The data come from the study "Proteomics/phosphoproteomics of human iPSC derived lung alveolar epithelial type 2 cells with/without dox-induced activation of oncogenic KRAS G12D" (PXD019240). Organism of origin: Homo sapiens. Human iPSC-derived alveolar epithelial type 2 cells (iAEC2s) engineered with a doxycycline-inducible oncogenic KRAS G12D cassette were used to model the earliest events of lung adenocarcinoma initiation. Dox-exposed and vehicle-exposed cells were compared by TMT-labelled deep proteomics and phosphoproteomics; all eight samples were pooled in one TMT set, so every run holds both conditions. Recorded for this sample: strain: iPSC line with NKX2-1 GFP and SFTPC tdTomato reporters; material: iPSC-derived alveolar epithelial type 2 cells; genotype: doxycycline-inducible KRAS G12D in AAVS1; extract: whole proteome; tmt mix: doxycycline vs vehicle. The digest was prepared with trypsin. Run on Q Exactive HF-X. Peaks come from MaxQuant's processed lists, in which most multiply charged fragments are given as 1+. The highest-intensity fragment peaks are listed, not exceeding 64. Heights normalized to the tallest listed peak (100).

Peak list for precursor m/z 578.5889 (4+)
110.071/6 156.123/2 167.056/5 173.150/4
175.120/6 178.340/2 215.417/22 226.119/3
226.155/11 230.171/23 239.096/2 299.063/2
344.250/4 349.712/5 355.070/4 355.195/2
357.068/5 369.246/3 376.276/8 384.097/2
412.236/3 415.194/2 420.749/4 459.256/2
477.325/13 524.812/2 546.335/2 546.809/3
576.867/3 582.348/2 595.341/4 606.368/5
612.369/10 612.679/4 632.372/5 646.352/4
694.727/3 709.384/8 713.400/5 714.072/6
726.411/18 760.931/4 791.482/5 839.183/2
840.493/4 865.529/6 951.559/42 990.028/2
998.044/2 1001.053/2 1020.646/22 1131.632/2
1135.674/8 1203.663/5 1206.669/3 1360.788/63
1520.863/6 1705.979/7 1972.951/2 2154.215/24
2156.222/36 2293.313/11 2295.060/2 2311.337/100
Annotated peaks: cleaved tag 230.171; y(1) 376.276; y(2) 477.325; b(7)²⁺ 524.812; y(3) 606.368; y(7)²⁺ 632.372; b(9)²⁺ 646.352; b(6) 951.559; y(5) 1020.646; y(6) 1135.674; y(8) 1360.788; b(11) 1705.979; parent 2311.337
Match: RPENPK(tmt)PQDGK(tmt)ETK(tmt) 99%
Mods: a TMT 6/10/11-plex tag on K6, a TMT 6/10/11-plex tag on K11 and a TMT 6/10/11-plex tag on K14
Backbone bonds with an ion: 7 of 13
From protein: Y-box-binding protein 1 (YBX1, P67809)
Species: Homo sapiens
Order taken from the database: R1-K6, G10-K11